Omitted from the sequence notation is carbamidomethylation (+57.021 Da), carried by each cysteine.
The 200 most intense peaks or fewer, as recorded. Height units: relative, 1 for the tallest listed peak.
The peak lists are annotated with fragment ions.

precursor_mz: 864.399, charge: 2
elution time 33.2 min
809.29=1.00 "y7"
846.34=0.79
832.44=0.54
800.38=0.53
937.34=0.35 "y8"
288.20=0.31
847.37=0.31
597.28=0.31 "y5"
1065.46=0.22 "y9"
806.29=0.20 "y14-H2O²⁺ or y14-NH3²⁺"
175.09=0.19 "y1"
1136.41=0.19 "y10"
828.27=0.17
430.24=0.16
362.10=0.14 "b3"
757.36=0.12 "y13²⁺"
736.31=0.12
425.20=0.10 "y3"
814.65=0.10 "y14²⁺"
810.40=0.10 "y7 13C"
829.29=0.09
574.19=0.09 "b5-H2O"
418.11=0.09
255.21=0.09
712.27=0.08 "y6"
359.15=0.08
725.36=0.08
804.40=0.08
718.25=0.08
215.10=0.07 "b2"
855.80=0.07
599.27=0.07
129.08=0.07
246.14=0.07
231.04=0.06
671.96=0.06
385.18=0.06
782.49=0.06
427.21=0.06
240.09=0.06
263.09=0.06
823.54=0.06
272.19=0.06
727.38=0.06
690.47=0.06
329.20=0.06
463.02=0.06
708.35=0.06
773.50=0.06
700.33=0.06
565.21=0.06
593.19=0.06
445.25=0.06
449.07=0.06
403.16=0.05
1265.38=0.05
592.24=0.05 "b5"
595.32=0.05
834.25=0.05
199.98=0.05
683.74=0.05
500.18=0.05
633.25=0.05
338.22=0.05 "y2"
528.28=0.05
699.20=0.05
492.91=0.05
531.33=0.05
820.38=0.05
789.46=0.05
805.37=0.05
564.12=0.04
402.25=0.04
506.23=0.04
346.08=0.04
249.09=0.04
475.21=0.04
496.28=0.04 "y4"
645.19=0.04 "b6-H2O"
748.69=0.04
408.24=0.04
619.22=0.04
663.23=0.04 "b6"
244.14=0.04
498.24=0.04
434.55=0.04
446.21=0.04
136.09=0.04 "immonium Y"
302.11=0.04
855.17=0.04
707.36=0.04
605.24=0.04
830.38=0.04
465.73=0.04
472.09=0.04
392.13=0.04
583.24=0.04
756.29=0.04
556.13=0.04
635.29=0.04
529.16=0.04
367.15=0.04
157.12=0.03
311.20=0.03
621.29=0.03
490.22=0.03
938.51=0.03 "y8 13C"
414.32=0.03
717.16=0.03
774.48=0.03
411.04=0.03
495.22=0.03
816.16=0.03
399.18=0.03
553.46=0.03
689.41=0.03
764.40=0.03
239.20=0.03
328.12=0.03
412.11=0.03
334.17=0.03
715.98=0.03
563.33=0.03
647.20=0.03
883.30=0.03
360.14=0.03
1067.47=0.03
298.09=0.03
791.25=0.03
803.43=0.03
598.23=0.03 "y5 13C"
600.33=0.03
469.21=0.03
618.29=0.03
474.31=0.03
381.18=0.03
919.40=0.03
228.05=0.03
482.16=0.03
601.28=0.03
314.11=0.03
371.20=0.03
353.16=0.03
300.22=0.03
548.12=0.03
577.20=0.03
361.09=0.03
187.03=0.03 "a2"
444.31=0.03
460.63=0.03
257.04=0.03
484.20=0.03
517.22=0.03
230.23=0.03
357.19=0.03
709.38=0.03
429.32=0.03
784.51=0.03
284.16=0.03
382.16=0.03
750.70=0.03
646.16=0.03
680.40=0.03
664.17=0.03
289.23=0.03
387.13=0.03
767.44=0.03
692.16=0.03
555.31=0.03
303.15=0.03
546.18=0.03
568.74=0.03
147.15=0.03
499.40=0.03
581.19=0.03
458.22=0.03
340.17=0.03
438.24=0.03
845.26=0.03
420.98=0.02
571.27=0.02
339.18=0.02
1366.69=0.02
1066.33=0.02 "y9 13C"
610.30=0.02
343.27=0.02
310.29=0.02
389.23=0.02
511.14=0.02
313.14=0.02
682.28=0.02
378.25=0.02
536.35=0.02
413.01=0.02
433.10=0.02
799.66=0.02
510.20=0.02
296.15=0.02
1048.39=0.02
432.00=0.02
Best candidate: VDM[Oxidation]TEAQKPDTASYR (very high)
Theoretical neutral mass: 1726.7832 Da
Intensity explained: 28%

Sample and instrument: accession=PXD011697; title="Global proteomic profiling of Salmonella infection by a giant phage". The sample was sourced from Salmonella phage SPN3US. Conditions of this sample: material: cells; medium: M9CA medium with glucose. The proteins had been digested by trypsin. The instrument was Orbitrap Fusion Lumos. The fragment scans are low resolution (about ±0.5 m/z).